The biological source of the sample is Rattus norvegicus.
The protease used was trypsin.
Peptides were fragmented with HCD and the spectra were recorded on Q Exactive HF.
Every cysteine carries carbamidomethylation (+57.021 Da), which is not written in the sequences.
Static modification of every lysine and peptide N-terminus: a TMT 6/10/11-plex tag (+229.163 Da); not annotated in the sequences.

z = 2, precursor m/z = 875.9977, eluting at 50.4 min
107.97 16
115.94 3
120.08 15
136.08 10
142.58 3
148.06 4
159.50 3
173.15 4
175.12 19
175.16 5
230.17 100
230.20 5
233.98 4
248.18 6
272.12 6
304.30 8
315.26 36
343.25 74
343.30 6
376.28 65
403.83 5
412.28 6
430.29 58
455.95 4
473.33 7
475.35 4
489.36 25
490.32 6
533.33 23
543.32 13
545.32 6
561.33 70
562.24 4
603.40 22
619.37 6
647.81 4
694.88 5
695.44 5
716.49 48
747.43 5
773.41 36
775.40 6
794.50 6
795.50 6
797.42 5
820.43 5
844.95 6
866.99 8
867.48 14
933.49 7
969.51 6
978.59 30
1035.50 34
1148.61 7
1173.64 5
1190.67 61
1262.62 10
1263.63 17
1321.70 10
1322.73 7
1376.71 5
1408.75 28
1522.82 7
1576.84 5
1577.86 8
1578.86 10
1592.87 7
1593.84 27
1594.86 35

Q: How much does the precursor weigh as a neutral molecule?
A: 1749.981 Da = 2 × (m/z − 1.00728).

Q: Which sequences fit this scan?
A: ISMPDFDLNLK
Probability: 99%

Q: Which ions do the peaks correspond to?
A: 376.28: y(1), 489.36: y(2), 603.40: y(3), 716.49: y(4), 978.59: y(6), 1190.67: y(8), 1321.70: y(9), 1408.75: y(10), 343.25: b(1), 430.29: b(2), 561.33: b(3), 773.41: b(5), 1035.50: b(7), 1173.64: y(8)-NH3, 412.28: b(2)-H2O, 543.32: b(3)-H2O, 315.26: a(1), 533.33: a(3), 866.99: p-H2O²⁺, 867.48: p-NH3²⁺, 120.08: imm F, 230.17: whole tag